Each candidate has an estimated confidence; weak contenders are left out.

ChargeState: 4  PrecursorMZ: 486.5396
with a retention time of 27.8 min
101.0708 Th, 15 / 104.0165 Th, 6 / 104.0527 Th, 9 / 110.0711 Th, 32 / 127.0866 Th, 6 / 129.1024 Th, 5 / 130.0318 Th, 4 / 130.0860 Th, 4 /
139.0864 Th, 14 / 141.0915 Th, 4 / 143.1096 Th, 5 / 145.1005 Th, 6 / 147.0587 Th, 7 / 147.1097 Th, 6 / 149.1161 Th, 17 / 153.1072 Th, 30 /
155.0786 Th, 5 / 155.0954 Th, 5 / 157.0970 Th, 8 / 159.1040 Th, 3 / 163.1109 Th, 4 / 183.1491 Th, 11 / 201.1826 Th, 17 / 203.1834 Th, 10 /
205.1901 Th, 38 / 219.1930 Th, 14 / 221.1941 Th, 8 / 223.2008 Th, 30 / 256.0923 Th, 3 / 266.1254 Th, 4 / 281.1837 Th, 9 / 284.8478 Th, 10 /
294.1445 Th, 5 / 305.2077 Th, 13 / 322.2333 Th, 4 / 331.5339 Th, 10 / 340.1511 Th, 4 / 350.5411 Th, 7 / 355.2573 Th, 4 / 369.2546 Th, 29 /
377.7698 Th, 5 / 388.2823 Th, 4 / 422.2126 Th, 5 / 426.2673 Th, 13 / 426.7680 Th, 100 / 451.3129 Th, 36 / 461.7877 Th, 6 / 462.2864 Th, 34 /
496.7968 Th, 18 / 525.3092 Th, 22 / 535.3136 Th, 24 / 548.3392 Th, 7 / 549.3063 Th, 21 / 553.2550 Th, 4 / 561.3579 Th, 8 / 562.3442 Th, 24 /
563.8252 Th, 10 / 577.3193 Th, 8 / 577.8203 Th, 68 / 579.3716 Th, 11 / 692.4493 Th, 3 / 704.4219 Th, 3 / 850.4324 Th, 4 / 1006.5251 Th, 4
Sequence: [iTRAQ8plex]-K[iTRAQ8plex]DAC[Propionamide]GPLQK[iTRAQ8plex] - good, 90%
Theoretical neutral mass: 1942.1438 Da
Precursor error: -7.5 ppm
Intensity explained: 42%
Cleavages seen: 8 of 8
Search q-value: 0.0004
Neutral mass: 1942.129 Da
Peak annotations:
- b(2)^2, 426.7680
- b(5)^2, 577.8203
- y(1), 451.3129
- b(3)^2, 462.2864
- b(1)^2, 369.2546
- y(2)-NH3, 562.3442
- b(4)^2, 549.3063
- Q immonium, 101.0708
- tag ion, 305.2077
- y(2), 579.3716
- y(2)-H2O, 561.3579
- y(3), 692.4493

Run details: The analysed material came from Capra hircus. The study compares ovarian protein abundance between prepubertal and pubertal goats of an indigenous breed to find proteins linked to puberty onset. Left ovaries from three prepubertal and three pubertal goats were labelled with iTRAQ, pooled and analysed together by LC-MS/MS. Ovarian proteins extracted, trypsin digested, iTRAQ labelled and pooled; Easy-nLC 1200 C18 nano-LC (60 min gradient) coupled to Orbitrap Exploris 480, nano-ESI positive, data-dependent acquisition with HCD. The sample: strain: Anhui white goat; material: ovary; itraq mix: prepubertal and pubertal ovaries. Peptides were generated by digestion with trypsin.